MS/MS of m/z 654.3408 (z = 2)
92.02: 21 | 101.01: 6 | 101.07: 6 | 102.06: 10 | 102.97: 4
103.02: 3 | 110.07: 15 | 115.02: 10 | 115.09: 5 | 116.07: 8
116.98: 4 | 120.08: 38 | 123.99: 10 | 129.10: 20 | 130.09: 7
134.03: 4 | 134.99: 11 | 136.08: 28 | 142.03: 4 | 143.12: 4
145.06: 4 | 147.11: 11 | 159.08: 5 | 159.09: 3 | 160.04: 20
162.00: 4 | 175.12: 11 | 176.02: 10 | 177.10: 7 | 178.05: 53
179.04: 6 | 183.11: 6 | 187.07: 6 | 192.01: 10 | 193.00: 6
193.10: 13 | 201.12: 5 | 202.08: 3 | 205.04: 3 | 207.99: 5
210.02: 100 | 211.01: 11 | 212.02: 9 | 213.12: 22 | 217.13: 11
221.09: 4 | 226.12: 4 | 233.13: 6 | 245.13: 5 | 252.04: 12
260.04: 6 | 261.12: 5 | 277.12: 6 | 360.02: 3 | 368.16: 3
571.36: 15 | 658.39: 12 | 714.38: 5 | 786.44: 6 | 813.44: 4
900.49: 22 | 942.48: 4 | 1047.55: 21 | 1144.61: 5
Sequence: YPFNQSPVVTR
Match confidence: 99%
Not ruled out: nothing close
Mods: none | Elemental formula: C60H90N16O17 | Calculated monoisotopic mass: 1306.6670 Da | Precursor error: +0.0 ppm | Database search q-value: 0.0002 | Protein: Secreted Ly-6/uPAR-related protein 1 (SLURP1, P55000) | Residues: 61-71
Identified fragments: y1 (175.12), y5 (571.36), y6 (658.39), y7 (786.44), y8 (900.49), y9 (1047.55), y10 (1144.61), b2 (261.12), a2 (233.13), immonium Q (101.07), immonium F (120.08), immonium Y (136.08)

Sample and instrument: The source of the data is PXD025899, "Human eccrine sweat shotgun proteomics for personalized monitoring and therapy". Organism(s): Homo sapiens. Eccrine sweat from healthy adult volunteers, collected by a standardized pilocarpine iontophoresis method, was profiled by shotgun proteomics to build a deep reference sweat proteome. Individual samples were run in three series, each with a pooled sample analysed in narrow m/z ranges to build a library for match-between-runs. Inter-individual variability was related to sweat secretion parameters. The sample: material: eccrine sweat; clinical group: healthy. Proteolytic enzyme: trypsin. Measurements were performed with Q Exactive Plus as the instrument. Where isotope peaks gave a fragment's charge, it was converted to its singly charged m/z.